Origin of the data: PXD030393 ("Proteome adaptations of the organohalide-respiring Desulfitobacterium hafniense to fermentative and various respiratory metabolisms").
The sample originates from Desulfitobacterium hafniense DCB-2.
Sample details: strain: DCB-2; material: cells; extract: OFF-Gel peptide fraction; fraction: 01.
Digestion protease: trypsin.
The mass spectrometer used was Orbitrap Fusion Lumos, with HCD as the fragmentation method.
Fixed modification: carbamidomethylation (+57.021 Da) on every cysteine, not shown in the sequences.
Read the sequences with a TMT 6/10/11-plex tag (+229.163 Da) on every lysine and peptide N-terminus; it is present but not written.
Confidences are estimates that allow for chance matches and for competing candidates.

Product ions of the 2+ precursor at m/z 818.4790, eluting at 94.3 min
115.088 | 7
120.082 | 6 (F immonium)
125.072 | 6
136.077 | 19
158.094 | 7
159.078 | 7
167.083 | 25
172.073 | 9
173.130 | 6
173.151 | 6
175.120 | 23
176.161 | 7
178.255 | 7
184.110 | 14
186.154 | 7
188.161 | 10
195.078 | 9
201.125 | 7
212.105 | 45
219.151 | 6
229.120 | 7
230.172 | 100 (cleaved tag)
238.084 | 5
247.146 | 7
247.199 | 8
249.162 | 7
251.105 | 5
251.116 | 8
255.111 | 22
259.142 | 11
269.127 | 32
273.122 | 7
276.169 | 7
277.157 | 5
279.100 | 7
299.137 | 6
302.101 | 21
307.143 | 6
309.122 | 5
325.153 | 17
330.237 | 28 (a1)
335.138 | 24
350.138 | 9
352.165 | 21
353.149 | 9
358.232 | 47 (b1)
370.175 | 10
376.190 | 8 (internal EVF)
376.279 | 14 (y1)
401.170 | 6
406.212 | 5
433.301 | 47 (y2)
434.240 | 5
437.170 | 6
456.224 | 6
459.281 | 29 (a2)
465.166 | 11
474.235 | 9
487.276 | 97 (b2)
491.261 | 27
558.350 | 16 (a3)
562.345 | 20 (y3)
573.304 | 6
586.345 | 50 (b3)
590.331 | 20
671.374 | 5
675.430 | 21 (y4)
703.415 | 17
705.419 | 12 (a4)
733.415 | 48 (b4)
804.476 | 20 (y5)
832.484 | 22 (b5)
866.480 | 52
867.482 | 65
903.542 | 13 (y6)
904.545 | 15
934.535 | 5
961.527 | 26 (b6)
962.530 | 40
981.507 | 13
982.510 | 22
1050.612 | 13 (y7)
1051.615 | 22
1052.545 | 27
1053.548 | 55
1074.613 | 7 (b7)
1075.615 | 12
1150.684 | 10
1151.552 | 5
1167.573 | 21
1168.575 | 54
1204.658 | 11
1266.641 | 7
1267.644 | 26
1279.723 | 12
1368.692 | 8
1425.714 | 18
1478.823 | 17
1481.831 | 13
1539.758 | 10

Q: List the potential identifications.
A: QEVFVELEGK
Certainty: firm
Other possibilities: none found

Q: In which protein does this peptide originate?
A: Anti-sigma factor antagonist (Dhaf_4431, B8FVN4), residues 10 to 19.

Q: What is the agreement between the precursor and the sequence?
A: Since the calculated m/z is 818.4715, the error works out to +9.1 ppm.

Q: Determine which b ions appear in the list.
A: b1, b2, b3, b4, b5, b6 and b7.

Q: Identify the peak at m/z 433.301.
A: m/z 433.301, ion y2, the last 2 residues (GK), charge 1+.